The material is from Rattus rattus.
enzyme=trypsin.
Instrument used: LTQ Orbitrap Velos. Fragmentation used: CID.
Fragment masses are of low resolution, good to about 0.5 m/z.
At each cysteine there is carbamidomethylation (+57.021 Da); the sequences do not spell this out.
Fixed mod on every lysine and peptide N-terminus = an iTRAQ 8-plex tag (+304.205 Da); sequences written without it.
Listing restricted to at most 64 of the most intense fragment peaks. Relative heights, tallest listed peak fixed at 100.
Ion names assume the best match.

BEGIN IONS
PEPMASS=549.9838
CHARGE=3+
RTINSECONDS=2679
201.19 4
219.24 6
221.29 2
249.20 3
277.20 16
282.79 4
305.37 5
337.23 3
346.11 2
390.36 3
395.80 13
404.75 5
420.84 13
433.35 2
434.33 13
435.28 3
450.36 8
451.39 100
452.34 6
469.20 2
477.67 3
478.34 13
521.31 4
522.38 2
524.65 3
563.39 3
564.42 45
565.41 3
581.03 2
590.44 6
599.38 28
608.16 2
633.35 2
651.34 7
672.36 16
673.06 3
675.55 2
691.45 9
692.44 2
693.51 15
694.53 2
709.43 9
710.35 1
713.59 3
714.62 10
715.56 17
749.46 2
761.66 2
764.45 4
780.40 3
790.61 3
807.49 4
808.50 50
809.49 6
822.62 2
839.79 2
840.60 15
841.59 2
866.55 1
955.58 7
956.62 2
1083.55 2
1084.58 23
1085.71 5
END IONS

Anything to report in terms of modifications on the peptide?
No, none.

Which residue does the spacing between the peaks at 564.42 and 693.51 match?
A residue mass of 129.04, that of glutamate (E), matches the observed gap of 129.09.

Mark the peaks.
451.39 (y1 +K) | 564.42 (y2 +L) | 282.79 (y2^2+) | 693.51 (y3 +E) | 840.60 (y4 +F) | 420.84 (y4^2+) | 608.16 (y8^2+) | 434.33 (b1 +E) | 521.31 (b2 +S) | 709.43 (b4 +ST) | 808.50 (b5 +V) | 404.75 (b5^2+) | 955.58 (b6 +F) | 478.34 (b6^2+) | 1084.58 (b7 +E) | 433.35 (y1-H2O) | 691.45 (b4-H2O) | 395.80 (b5-H2O^2+) | 435.28 (b1 isotope) | 452.34 (y1 isotope) | 522.38 (b2 isotope) | 565.41 (y2 isotope) | 692.44 (b4-H2O isotope) | 694.53 (y3 isotope) | 710.35 (b4 isotope) | 809.49 (b5 isotope) | 841.59 (y4 isotope) | 956.62 (b6 isotope) | 1085.71 (b7 isotope)

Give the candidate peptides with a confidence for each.
ESSTVFELK
Conf.: 0.99

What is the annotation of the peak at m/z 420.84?
The signal at m/z 420.84 is annotated y4^2+: the last 4 residues (FELK), charge 2+.

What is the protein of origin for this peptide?
Elongin-B (Elob, P62870, Rattus norvegicus), residues 20 to 28 (other genes whose proteins hold it: 3).

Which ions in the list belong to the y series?
y1, y2, y3, y4 and y8.

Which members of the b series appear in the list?
b1, b2, b4, b5, b6 and b7.